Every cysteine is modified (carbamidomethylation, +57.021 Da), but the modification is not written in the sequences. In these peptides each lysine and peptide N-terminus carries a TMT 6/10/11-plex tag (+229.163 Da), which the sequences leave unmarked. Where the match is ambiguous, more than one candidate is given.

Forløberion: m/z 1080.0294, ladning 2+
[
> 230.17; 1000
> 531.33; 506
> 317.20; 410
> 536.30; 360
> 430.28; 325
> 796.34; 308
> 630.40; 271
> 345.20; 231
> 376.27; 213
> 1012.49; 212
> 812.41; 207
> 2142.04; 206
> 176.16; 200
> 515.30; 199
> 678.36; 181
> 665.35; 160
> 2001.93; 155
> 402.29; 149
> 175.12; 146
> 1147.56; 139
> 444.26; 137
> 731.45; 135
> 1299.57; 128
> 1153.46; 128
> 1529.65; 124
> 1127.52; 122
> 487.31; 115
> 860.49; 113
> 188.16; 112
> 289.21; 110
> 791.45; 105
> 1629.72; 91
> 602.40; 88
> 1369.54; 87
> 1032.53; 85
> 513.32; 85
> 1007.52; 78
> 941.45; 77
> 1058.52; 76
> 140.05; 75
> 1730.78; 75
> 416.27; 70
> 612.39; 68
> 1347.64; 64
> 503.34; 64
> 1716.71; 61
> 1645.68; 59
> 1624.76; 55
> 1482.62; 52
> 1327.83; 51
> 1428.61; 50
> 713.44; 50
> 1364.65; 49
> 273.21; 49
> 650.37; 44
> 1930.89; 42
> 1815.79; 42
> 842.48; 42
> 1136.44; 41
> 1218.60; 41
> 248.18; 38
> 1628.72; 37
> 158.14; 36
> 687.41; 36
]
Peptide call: SLTVTEGDDAEFECK
Estimated probability: 99%
PTMs: only the fixed ones; Formula: C86[13C]8H149N19[15N]2O34S; Error: -2.9 ppm; Matched intensity: 61%; Cleavages seen: 13 of 14; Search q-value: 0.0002; Order not fixed by the main ion series: G7-D8
Explained peaks: 230.17 [tag ion], 289.21 [a1], 317.20 [b1], 376.27 [y1], 402.29 [a2], 430.28 [b2], 503.34 [a3], 513.32 [b3-18], 531.33 [b3], 536.30 [y2], 602.40 [a4], 612.39 [b4-18], 630.40 [b4], 665.35 [y3], 713.44 [b5-18], 731.45 [b5], 812.41 [y4], 842.48 [b6-18], 860.49 [b6], 941.45 [y5], 1012.49 [y6], 1032.53 [b8], 1127.52 [y7], 1147.56 [b9], 1218.60 [b10], 1299.57 [y9], 1347.64 [b11], 1428.61 [y10], 1529.65 [y11], 1628.72 [y12]

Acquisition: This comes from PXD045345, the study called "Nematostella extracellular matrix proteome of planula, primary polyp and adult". Origin (species): Nematostella vectensis. Recorded for this sample: material: decellularized mesoglea (extracellular matrix). Digested with trypsin. Run on Q Exactive.